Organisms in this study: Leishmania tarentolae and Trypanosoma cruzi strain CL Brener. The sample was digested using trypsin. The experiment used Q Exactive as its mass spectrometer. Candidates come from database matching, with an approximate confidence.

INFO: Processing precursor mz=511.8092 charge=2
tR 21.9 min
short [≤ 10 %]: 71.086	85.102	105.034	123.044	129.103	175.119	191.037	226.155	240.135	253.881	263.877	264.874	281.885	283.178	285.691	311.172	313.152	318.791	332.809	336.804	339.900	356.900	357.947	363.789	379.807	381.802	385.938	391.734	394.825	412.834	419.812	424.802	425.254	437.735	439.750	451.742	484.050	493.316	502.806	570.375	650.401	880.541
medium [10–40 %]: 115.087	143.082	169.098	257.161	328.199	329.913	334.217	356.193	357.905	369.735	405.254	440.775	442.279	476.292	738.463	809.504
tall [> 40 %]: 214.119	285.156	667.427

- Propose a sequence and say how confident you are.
  AAAAAPKPAVR
Confidence: near certain, 99%

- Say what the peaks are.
  * 175.12 = y1
* 442.28 = y4
* 570.38 = y5
* 285.69 = y5^2
* 667.43 = y6
* 334.22 = y6^2
* 738.46 = y7
* 369.74 = y7^2
* 809.50 = y8
* 405.25 = y8^2
* 880.54 = y9
* 440.78 = y9^2
* 476.29 = y10^2
* 143.08 = b2
* 214.12 = b3
* 285.16 = b4
* 356.19 = b5
* 257.16 = y2-NH3
* 328.20 = y3-NH3
* 425.25 = y4-NH3
* 650.40 = y6-NH3
* 115.09 = a2
* 502.81 = p-H2O^2
* 169.10 = int AP
* 226.16 = int PK
* 240.14 = int AAP
* 311.17 = int AAAP
* 493.32 = int PKPAV

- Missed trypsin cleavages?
  Count: 0.

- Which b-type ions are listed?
  b2, b3, b4 and b5.